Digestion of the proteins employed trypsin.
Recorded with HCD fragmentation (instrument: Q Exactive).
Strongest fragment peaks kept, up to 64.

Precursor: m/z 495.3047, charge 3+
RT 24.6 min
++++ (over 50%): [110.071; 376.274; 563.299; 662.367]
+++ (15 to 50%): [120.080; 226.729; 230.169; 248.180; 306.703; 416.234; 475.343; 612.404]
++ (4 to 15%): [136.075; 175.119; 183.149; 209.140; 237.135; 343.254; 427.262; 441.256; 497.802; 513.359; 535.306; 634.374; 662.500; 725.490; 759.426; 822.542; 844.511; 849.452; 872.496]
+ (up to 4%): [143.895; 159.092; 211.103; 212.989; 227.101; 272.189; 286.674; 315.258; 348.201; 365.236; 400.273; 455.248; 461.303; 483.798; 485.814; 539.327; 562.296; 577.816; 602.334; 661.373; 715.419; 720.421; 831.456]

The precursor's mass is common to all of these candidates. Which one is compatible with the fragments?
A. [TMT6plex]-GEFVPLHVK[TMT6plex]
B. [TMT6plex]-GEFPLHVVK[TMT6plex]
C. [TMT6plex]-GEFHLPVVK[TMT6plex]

Option A. Matches (b and y ions) = 12 for A, 5 for B and 5 for C.

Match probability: 0.99
Identified fragments:
376.274,y_1
475.343,y_2
612.404,y_3
306.703,y_3^2+
725.490,y_4
822.542,y_5
461.303,y_6^2+
416.234,b_2
563.299,b_3
662.367,b_4
759.426,b_5
872.496,b_6
535.306,a_3
634.374,a_4
844.511,a_6
209.140,internal HV-CO
237.135,internal HV
348.201,internal PLH
110.071,H immonium
120.080,F immonium
230.169,intact tag